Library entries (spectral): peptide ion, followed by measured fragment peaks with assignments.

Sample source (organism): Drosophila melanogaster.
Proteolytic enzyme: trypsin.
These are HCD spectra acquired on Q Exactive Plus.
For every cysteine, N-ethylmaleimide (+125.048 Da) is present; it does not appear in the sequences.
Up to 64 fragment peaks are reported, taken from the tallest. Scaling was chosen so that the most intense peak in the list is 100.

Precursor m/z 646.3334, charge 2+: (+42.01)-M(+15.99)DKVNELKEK
97.241:3
98.059:1
98.062:2
129.099:5
129.104:19
130.088:3 [y1-17]
137.118:1
147.108:2
147.115:9 [y1]
161.582:1
162.060:1 [a1]
190.046:1
190.055:12 [b1]
195.115:1
226.121:5
240.134:4
242.188:1 [internal LK]
244.129:10 [internal DK]
258.147:9 [y2-18]
276.156:16 [y2]
305.082:2 [b2]
343.200:1 [internal DKV]
369.180:2 [b3-64]
386.242:1 [y3-18]
404.250:8 [y3]
415.167:2 [b3-18]
468.246:4 [b4-64]
485.793:1
486.287:1
494.295:12 [y8^2]
504.248:1 [a4]
514.235:2 [b4-18]
517.334:6 [y4]
532.243:6 [b4]
541.280:3
550.285:2
551.809:9 [y9^2]
559.282:2
564.276:3 [b9-18^2]
573.279:10 [b9^2]
578.826:1
581.329:1
582.286:6 [b5-64]
605.329:8
614.333:100 [precursor-64^2]
628.321:1
628.819:2
637.327:21 [precursor-18^2]
699.366:3
711.330:1 [b6-64]
760.420:13 [y6]
775.330:4 [b6]
824.410:2 [b7-64]
859.488:14 [y7]
860.412:2 [a7]
888.411:4 [b7]
952.515:3 [b8-64]
987.582:3 [y8]
1016.505:6 [b8]
1081.540:2
1102.610:7 [y9]
1127.528:2
1145.538:2
1163.555:2
P(correct): 99%

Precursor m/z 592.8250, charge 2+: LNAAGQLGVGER
84.045:19 [immonium E-18]
84.082:14
86.097:100 [immonium L/I]
87.056:12 [immonium N]
90.095:12
101.072:16 [immonium Q]
102.056:15 [immonium E]
110.072:25
120.081:31
128.058:10
129.103:20
131.082:14
136.076:39
137.117:20
141.103:8
143.118:9
147.113:12
155.127:15
157.134:9
159.077:20
169.097:12
171.113:9
173.129:14
175.119:16 [y1]
183.113:12
185.128:40
186.088:13
187.144:11
200.139:9 [a2]
201.124:11
211.108:11 [b2-17]
213.160:13
215.139:9
227.176:8
228.135:61 [b2]
239.095:12
247.108:29
257.125:10 [internal NAA]
265.119:34
275.103:11
285.010:10
299.062:9
299.172:41 [b3]
325.187:19
348.191:40
355.070:64
361.183:18 [y3]
431.250:9
431.752:11
517.274:38 [y5]
534.271:30
559.791:11
565.733:12
574.248:12
630.358:21 [y6]
662.329:16
697.352:15
758.417:13 [y7]
776.373:15
815.438:65 [y8]
886.475:37 [y9]
890.415:27
947.445:12
957.512:40 [y10]
P(correct): 99%

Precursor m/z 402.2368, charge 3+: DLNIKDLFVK
84.082:16 [immonium K-17]
86.097:64 [immonium L/I]
87.056:5 [immonium N]
88.040:20 [a1]
97.065:5
99.045:5
101.060:4
109.065:3
110.072:2
113.060:2
115.076:3
120.081:24 [immonium F]
123.081:6
129.103:31 [y1-18]
130.087:14 [y1-17]
137.117:2
138.092:3
139.076:3
141.102:6
147.113:27 [y1]
155.118:3
156.102:4
169.086:3
175.119:3
183.113:12
184.097:3
185.165:2
197.129:4 [y3^2]
200.140:26 [internal LN-28]
201.124:100 [a2]
211.108:4 [b2-18]
219.150:4
228.135:7 [internal LN]
229.119:11 [b2]
246.182:14 [y2]
295.103:2
313.186:4
343.161:3 [b3]
366.718:3 [y6-17^2]
367.176:3
367.223:5
375.232:5 [y6^2]
376.187:3 [internal DLF]
390.558:9
390.892:10
393.250:15 [y3]
418.995:4
431.774:10 [y7^2]
436.766:6
471.257:2 [b8-18^2]
478.278:3
480.282:14 [y8-17^2]
488.796:34 [y8^2]
504.283:4 [internal KDLF]
506.335:6 [y4]
545.338:7 [y9^2]
550.330:4
591.363:3
603.350:4 [y5-18]
621.362:13 [y5]
622.323:4
699.372:3 [b6]
731.400:3
749.456:20 [y6]
P(correct): 99%